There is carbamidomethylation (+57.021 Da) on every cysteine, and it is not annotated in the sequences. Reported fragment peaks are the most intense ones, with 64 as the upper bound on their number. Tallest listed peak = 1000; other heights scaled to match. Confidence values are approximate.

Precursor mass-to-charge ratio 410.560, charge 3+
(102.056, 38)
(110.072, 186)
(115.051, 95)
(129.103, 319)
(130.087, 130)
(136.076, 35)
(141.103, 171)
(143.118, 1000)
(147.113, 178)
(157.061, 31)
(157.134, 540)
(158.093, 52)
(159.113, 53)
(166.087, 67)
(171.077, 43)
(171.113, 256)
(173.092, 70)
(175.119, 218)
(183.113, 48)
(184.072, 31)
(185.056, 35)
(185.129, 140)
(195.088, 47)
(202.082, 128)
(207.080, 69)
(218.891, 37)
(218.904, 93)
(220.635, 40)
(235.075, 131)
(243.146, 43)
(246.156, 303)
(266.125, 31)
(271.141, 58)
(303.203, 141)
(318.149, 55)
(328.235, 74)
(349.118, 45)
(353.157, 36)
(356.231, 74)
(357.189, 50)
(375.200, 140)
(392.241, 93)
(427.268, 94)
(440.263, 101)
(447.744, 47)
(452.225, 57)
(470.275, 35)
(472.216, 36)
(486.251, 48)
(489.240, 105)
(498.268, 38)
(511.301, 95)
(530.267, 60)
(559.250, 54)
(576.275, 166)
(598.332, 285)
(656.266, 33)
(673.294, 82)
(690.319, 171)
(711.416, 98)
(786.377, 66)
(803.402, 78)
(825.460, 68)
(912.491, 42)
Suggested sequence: ALK[+114.0429]LNSNEAR [99%]
Chemical formula: C50H88N18O18
Monoisotopic mass: 1228.6524 Da
Share of listed intensity explained: 33%
Bonds covered: 8 of 9
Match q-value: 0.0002
Measured neutral mass: 1228.658 Da
Order taken from the database: A1-L2
Labelled peaks:
- immonium E, 102.056
- a2, 157.134
- y1-NH3, 158.093
- y1, 175.119
- b2, 185.129
- y2, 246.156
- y3-H2O, 357.189
- y3, 375.200
- b3, 427.268
- int(K[+114.0429]LN), 470.275
- y4-NH3, 472.216
- y4, 489.240
- y5-NH3, 559.250
- y5, 576.275
- y6-NH3, 673.294
- y6, 690.319
- y7-NH3, 786.377
- y7, 803.402
Likely also present: AVM[+15.9949]SNLSAHGVK (3+), giving y1 147.113, b2 171.113, y3 303.203, b3 318.149, y4 440.263, y5 511.301, y6 598.332, y7 711.416, y8 825.460, y9 912.491

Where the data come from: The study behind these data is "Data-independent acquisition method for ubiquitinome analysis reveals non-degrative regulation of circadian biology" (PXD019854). The biological material was derived from Homo sapiens. Cleaved with trypsin. Acquisition: HCD on Q Exactive.